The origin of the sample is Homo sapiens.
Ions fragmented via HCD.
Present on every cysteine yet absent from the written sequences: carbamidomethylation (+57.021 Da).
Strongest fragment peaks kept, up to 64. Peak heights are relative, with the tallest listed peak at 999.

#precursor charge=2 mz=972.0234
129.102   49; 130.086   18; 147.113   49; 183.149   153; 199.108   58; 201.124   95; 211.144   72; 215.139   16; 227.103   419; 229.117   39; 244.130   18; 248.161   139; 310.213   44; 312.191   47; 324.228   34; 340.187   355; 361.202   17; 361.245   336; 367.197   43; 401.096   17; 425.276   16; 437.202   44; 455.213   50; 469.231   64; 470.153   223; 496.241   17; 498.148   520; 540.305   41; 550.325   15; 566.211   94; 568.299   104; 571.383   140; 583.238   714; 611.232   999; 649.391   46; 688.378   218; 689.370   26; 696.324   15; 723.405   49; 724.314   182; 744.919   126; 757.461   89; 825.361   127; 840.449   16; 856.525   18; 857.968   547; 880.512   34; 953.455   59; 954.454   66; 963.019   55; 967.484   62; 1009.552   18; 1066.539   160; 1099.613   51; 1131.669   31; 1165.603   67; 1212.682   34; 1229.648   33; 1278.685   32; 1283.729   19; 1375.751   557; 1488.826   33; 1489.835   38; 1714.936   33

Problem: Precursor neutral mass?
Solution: 1942.032 Da [(m/z − 1.00728) × 2].

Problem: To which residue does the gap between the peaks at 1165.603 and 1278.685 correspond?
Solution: Taking the difference yields 113.082, in agreement with leucine or isoleucine (L/I), residue mass 113.084.

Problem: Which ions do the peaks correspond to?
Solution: 147.113 is y1 +K, 367.197 is y3 +GY, 496.241 is y4 +E, 723.405 is y6 +KV, 967.484 is y8 +ED, 1066.539 is y9 +V, 1165.603 is y10 +V, 1278.685 is y11 +L, 1375.751 is y12 +P, 688.378 is y12^2, 1488.826 is y13 +L, 744.919 is y13^2, 1714.936 is y15 +PE, 857.968 is y15^2, 229.117 is b2 +EV, 455.213 is b4 +PE, 568.299 is b5 +L, 129.102 is y1-H2O, 130.086 is y1-NH3, 437.202 is b4-H2O, 201.124 is a2, 540.305 is a5, 963.019 is precursor-H2O^2, 310.213 is internal PLV, 324.228 is internal LPL, 340.187 is internal PEL, 550.325 is internal PELPL, 649.391 is internal PELPLV, 1489.835 is y13+i

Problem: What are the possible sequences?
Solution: EVPELPLVVEDKVEGYK 99%

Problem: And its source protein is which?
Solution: Large ribosomal subunit protein uL4 (RPL4, P36578), residues 146 to 162.

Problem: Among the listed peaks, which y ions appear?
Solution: y1, y3, y4, y6, y8, y9, y10, y11, y12, y13 and y15.

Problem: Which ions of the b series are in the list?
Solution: b2, b4 and b5.

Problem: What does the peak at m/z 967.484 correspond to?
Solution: The ion observed at m/z 967.484 is y8. It represents the last 8 residues (EDKVEGYK), charge 1+.